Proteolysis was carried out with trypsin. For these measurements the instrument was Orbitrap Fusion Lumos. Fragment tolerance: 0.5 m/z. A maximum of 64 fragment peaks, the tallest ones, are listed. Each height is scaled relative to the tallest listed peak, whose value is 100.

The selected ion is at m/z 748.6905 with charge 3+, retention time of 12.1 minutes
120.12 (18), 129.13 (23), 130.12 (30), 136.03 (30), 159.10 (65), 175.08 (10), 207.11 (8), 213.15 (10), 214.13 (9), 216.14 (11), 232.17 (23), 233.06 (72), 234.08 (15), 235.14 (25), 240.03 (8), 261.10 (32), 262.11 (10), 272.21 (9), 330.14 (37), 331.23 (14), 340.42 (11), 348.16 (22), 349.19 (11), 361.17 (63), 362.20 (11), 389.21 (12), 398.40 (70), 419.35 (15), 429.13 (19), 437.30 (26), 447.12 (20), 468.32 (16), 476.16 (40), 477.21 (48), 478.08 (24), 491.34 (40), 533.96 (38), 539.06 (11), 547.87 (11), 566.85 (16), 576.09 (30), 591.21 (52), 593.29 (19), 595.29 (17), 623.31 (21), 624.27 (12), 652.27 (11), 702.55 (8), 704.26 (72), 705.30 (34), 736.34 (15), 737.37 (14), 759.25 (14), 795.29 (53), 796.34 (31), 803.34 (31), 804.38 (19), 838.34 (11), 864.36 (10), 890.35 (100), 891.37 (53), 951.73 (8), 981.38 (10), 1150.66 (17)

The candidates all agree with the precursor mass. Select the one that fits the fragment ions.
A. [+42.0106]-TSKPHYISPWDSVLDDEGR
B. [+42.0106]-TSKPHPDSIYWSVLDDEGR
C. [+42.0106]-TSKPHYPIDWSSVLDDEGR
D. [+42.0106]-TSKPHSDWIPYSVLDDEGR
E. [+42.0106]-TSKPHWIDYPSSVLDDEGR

D

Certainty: 0.98
Labelled peaks: 890.35 -> y(8), 704.26 -> y(6), 398.40 -> b(7) 2+, 159.10 -> imm(W), 361.17 -> y(3), 795.29 -> b(7), 891.37 -> y(8) isotope, 591.21 -> y(5), 491.34 -> b(8) 2+, 476.16 -> y(4), 705.30 -> y(6) isotope, 803.34 -> y(7), 796.34 -> b(7) isotope, 576.09 -> y(10) 2+, 136.03 -> imm(Y), 232.17 -> y(2), 804.38 -> y(7) isotope, 593.29 -> b(5), 566.85 -> y(10)-H2O 2+, 547.87 -> b(9) 2+, 362.20 -> y(3) isotope, 652.27 -> a(6), 175.08 -> y(1), 981.38 -> b(8)